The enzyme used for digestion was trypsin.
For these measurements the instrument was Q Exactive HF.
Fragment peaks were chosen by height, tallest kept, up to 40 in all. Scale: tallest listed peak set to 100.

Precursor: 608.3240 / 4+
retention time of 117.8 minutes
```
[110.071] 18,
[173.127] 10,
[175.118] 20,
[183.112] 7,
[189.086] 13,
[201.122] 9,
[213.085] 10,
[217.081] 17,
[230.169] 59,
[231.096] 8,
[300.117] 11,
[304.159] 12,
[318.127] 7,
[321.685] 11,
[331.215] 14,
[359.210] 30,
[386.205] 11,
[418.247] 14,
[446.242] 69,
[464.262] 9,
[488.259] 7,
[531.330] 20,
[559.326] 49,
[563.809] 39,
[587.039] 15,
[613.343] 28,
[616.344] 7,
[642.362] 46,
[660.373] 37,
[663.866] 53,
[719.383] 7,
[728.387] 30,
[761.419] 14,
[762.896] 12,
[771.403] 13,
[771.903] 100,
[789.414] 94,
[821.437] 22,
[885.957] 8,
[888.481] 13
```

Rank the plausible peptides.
{"[+229.1629]-ESLTEVSETVAQHK[+229.1629]EER": "99%"}

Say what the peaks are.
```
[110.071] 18 Imm-H,
[173.127] 10 int. SL-CO,
[175.118] 20 y1,
[183.112] 7 int. SL-H2O,
[189.086] 13 int. SE-CO,
[201.122] 9 int. SL,
[213.085] 10 int. TE-H2O,
[217.081] 17 int. SE,
[230.169] 59 intact tag,
[231.096] 8 int. TE,
[300.117] 11 int. SET-H2O,
[304.159] 12 y2,
[318.127] 7 int. SET,
[321.685] 11 ?,
[331.215] 14 a1,
[359.210] 30 b1,
[386.205] 11 ?,
[418.247] 14 a2,
[446.242] 69 b2,
[464.262] 9 y5(2+),
[488.259] 7 ?,
[531.330] 20 a3,
[559.326] 49 b3,
[563.809] 39 y7(2+),
[587.039] 15 ?,
[613.343] 28 y8(2+),
[616.344] 7 int. K[+229.1629]EE,
[642.362] 46 b4-H2O,
[660.373] 37 b4,
[663.866] 53 y9(2+),
[719.383] 7 y10-H2O(2+),
[728.387] 30 y10(2+),
[761.419] 14 a5,
[762.896] 12 y11-H2O(2+),
[771.403] 13 b5-H2O,
[771.903] 100 y11(2+),
[789.414] 94 b5,
[821.437] 22 y12(2+),
[885.957] 8 y13(2+),
[888.481] 13 b6
```

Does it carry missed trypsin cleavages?
Missed after K14; count 1.

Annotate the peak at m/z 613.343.
The signal at m/z 613.343 corresponds to y8(2+), namely the last 8 residues (VAQHKEER), charge 2+.

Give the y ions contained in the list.
y1, y2, y5, y7, y8, y9, y10, y11, y12 and y13.